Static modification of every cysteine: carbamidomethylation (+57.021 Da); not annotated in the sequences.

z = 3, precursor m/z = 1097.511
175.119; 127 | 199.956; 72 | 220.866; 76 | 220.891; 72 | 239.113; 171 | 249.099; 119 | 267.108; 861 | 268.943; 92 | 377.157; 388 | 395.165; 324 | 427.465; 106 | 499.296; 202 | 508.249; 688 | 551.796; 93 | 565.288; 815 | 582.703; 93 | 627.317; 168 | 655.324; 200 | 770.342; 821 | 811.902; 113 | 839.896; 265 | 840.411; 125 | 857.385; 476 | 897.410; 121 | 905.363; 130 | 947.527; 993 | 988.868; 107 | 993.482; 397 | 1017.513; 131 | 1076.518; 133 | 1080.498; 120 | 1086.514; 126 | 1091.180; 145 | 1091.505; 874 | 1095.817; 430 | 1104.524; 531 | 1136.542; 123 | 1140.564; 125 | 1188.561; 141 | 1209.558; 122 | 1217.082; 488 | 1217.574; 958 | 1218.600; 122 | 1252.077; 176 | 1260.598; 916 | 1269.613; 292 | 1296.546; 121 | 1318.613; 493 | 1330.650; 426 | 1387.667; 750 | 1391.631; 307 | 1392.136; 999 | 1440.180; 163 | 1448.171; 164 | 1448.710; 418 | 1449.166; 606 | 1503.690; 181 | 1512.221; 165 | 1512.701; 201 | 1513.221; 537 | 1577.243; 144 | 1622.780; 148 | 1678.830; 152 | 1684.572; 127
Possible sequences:
1) HEQIFDSPQGPNFNGPHGPGNQSFSNPLNR with an M+1 precursor (confidence 90%)
Molecular formula: C143H205N45O46
Monoisotopic mass: 3288.5085 Da
Species: Homo sapiens
Stretches of unproven order: H1-E2, P8-Q9, G10-N14, G15-H17, P19-N26, P27-N29
Fragment matches: y26++ iso1 at 1392.136; y23++ iso1 at 1217.574; y24++ at 1260.598; precursor-NH3+++ at 1091.505; b2 at 267.108; b6 at 770.342; y13 at 1387.667; b4 at 508.249; y21++ at 1104.524; y23++ at 1217.082; b7 at 857.385; y12 at 1330.650; b3-H2O at 377.157; b3 at 395.165; y26++ at 1391.631; y16++ at 839.896; y4 at 499.296; b5 at 655.324; y28-NH3++ at 1503.690; y24-NH3++ at 1252.077; a2 at 239.113; y28++ at 1512.221; y27++ at 1448.171; y16 at 1678.830; precursor-H2O+++ at 1091.180; y1 at 175.119; b2-H2O at 249.099

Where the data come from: The sample was taken from Homo sapiens. Experimental condition: strain: NB4; material: cells; medium: RPMI-1640; method: label-free nanoLC-MS/MS, Q Exactive, Top10 HCD. Digestion enzyme: trypsin. Fragmentation method: HCD.